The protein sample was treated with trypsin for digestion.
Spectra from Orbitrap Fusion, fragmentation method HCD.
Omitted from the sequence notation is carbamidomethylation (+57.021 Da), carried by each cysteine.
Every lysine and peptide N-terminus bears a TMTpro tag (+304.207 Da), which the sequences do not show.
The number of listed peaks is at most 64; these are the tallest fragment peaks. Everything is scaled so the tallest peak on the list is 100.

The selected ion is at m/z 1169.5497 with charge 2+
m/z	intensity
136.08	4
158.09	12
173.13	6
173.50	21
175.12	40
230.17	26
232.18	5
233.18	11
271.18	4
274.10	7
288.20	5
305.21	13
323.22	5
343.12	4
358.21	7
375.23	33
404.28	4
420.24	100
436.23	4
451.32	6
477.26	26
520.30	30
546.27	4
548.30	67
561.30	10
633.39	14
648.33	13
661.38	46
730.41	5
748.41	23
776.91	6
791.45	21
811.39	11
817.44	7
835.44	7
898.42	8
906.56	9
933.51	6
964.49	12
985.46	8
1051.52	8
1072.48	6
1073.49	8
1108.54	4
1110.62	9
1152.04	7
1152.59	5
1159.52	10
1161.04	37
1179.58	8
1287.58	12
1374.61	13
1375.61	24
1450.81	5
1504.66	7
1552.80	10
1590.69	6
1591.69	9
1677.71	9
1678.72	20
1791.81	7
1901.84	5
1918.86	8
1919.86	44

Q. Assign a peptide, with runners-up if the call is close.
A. DGALSSESGASSSSYSGESLR - almost certain

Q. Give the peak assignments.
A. 175.12 (y1+), 288.20 (y2+), 375.23 (y3+), 561.30 (y5+), 648.33 (y6+), 811.39 (y7+), 898.42 (y8+), 985.46 (y9+), 1072.48 (y10+), 1159.52 (y11+), 1287.58 (y13+), 1374.61 (y14+), 1590.69 (y16+), 1677.71 (y17+), 1918.86 (y20+), 420.24 (b1+), 477.26 (b2+), 548.30 (b3+), 661.38 (b4+), 748.41 (b5+), 835.44 (b6+), 964.49 (b7+), 1051.52 (b8+), 1108.54 (b9+), 1179.58 (b10+), 158.09 (y1-NH3+), 271.18 (y2-NH3+), 358.21 (y3-NH3+), 1901.84 (y20-NH3+), 730.41 (b5-H2O+), 817.44 (b6-H2O+), 520.30 (a3+), 633.39 (a4+), 1161.04 (prec-NH3++), 274.10 (int(ESG)), 136.08 (immonium Y), 305.21 (cleaved tag), 1073.49 (y10+ iso1), 1591.69 (y16+ iso1)

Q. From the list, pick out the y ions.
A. y1, y2, y3, y5, y6, y7, y8, y9, y10, y11, y13, y14, y16, y17 and y20.